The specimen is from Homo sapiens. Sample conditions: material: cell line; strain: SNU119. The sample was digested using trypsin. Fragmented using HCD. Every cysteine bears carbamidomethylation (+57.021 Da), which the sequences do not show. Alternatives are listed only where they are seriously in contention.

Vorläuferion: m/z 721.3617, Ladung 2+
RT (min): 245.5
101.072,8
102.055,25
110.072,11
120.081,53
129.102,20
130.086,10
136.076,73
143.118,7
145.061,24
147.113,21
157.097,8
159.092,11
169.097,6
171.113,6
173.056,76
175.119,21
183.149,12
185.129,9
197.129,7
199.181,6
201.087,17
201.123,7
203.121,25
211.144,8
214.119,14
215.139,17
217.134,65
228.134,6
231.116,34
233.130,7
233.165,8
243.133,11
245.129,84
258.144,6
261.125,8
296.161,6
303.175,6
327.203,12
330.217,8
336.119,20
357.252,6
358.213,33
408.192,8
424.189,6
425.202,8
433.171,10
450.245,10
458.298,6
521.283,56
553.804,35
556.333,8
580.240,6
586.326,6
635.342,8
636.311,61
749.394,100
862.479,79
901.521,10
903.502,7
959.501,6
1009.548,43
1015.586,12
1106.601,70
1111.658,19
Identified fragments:
y1 +R 175.119
y2 +Q 303.175
y3 +F 450.245
y4 +A 521.283
y5 +D 636.311
y6 +L 749.394
y7 +I 862.479
y8 +F 1009.548
y9 +P 1106.601
y9++ 553.804
b1 +(carb)-E 173.056
b2 +Y 336.119
b3 +P 433.171
b4 +F 580.240
a1 145.061
int. PF-CO 217.134
int. YP-CO 233.130
int. PF 245.129
int. YP 261.125
int. PFI 358.213
int. YPF 408.192
int. PFILD 586.326
imm. Q 101.072
imm. E 102.055
imm. F 120.081
imm. Y 136.076
Likeliest peptide: (carb)-EYPFILDAFQR - 0.99
Mods: carbamylation on the N-terminus | Chemical formula: C68H96N16O19 | Precursor error: +3.5 ppm | Matched intensity: 71% | Cleavages seen: 10 of 10 | From protein: Exosome RNA helicase MTR4 (MTREX, P42285) | Residues: 135-145 | Species: Homo sapiens | Order not shown by the fragments: none